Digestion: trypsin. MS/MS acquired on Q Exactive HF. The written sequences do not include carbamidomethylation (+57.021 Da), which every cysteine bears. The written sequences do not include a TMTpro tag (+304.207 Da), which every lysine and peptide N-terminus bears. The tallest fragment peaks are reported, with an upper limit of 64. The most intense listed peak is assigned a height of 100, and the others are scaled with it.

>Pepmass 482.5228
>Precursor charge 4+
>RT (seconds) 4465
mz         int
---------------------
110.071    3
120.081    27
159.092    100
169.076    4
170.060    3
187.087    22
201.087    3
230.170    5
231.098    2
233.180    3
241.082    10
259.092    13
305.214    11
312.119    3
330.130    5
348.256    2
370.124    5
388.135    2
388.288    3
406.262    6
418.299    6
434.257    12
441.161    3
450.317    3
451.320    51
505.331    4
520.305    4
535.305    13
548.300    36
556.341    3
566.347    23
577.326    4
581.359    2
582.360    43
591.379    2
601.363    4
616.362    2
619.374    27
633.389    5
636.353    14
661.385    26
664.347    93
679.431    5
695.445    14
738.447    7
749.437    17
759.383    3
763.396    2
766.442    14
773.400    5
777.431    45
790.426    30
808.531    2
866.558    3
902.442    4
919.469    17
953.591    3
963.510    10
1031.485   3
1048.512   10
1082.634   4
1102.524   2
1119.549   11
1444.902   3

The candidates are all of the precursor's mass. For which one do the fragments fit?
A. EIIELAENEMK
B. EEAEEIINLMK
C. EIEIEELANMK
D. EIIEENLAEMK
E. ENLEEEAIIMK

Choose E, ENLEEEAIIMK. How many b and y ions match? 3 for A, 4 for B, 3 for C, 3 for D and 11 for E.

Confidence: 0.99
Fragment annotation: 451.320 y1 | 582.360 y2 | 548.300 b2 | 790.426 b4 | 661.385 b3 | 919.469 b5 | 695.445 y3 | 434.257 b1 | 1119.549 b7 | 305.214 tag ion | 1048.512 b6 | 406.262 a1 | 330.130 internal-EEA | 773.400 b4-NH3 | 370.124 internal-EEE-H2O | 633.389 a3 | 520.305 a2 | 902.442 b5-NH3 | 312.119 internal-EEA-H2O | 1031.485 b6-NH3 | 808.531 y4 | 1102.524 b7-NH3 | 388.135 internal-EEE